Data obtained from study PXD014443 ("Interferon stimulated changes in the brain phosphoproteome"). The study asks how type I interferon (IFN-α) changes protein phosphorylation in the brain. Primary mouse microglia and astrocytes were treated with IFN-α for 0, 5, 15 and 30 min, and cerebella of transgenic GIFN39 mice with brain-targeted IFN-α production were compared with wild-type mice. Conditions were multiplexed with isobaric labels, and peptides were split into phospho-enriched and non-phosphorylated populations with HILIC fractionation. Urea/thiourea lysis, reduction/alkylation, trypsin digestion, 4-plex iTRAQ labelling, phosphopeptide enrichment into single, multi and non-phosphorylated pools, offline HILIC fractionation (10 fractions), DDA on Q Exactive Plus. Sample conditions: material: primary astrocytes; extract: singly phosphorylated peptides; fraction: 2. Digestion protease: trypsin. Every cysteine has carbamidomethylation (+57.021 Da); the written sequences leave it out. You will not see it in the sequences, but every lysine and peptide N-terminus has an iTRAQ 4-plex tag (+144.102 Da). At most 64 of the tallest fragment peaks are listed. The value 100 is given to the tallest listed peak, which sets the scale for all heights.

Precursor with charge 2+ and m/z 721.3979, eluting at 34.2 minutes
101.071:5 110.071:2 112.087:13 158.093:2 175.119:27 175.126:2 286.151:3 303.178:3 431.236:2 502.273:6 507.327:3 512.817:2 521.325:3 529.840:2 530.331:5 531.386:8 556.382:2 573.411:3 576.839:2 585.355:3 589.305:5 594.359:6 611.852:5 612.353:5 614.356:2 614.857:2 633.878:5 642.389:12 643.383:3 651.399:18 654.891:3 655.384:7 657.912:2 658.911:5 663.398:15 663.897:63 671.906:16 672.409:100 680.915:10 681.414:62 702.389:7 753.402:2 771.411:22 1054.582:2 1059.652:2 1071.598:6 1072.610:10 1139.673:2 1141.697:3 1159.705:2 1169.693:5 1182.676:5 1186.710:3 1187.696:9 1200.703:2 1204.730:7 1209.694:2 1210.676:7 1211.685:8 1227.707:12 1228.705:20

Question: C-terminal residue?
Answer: Arginine, symbol R.

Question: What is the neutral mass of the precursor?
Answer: Multiplying (m/z − 1.00728) by 2 gives a neutral mass of 1440.781 Da.

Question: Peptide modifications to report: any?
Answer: Yes, modified as follows: phosphorylation on S3.

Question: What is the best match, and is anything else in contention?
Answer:
1. KRS[+79.9663]ISAQQR	0.99

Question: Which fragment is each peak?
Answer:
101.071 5 Imm-Q
110.071 2 ?
112.087 13 Imm-R-NH3
158.093 2 y1-NH3
175.119 27 y1
175.126 2 ?
286.151 3 y2-NH3
303.178 3 y2
431.236 2 y3
502.273 6 y4
507.327 3 ?
512.817 2 ?
521.325 3 b7-H3PO4 2+
529.840 2 ?
530.331 5 ?
531.386 8 ?
556.382 2 b2-NH3
573.411 3 b2
576.839 2 ?
585.355 3 b8-H3PO4 2+
589.305 5 y5
594.359 6 ?
611.852 5 ?
612.353 5 ?
614.356 2 ?
614.857 2 ?
633.878 5 ?
642.389 12 ?
643.383 3 ?
651.399 18 ?
654.891 3 ?
655.384 7 ?
657.912 2 ?
658.911 5 ?
663.398 15 ?
663.897 63 ?
671.906 16 ?
672.409 100 precursor-H3PO4 2+
680.915 10 ?
681.414 62 ?
702.389 7 y6
753.402 2 ?
771.411 22 y7-H3PO4
1054.582 2 ?
1059.652 2 ?
1071.598 6 ?
1072.610 10 ?
1139.673 2 ?
1141.697 3 ?
1159.705 2 ?
1169.693 5 b8-H3PO4
1182.676 5 ?
1186.710 3 ?
1187.696 9 ?
1200.703 2 ?
1204.730 7 ?
1209.694 2 ?
1210.676 7 ?
1211.685 8 ?
1227.707 12 ?
1228.705 20 ?